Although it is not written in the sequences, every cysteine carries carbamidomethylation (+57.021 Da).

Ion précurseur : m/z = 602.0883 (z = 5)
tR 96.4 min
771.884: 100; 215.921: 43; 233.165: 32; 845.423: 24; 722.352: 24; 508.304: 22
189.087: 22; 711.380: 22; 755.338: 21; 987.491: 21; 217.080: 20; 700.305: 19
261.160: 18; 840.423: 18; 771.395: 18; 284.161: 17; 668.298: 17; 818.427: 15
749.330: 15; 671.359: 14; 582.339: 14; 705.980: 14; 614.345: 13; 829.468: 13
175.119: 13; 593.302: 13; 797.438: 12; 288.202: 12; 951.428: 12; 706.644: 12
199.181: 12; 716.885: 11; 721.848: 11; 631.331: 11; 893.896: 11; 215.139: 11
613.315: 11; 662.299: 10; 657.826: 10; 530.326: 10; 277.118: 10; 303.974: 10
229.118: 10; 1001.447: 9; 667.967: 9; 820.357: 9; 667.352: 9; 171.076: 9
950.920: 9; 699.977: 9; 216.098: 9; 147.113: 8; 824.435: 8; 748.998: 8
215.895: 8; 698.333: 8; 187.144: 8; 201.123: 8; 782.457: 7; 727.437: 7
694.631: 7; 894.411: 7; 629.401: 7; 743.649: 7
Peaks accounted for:
mz,ion
171.076,b2-H2O
175.119,y1
189.087,b2
284.161,b3-H2O
508.304,y4
613.315,b6-H2O
631.331,b6
667.967,y16(3+)
668.298,y16(3+) 13C
671.359,y5
698.333,y11(2+)
705.980,y17(3+)
818.427,y6
820.357,y13(2+)
893.896,y14(2+)
950.920,y15(2+)
951.428,y15(2+) 13C
1001.447,y16(2+)
ID: STLIDTLFNTNFEDHESSHFYPHVR (prob. 99%)
Bond coverage: 12 of 24; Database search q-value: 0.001; Protein's organism: Bos taurus; Order taken from the database: S1-T2, L3-T6, L7-F8, E13-D14, H15-H19, P22-V24

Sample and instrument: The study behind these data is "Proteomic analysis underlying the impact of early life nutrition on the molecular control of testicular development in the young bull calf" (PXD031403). The sample derives from Bos taurus. The sample: material: testes parenchyma. Protein digestion was performed with trypsin. Instrument: Q Exactive; fragmentation: HCD.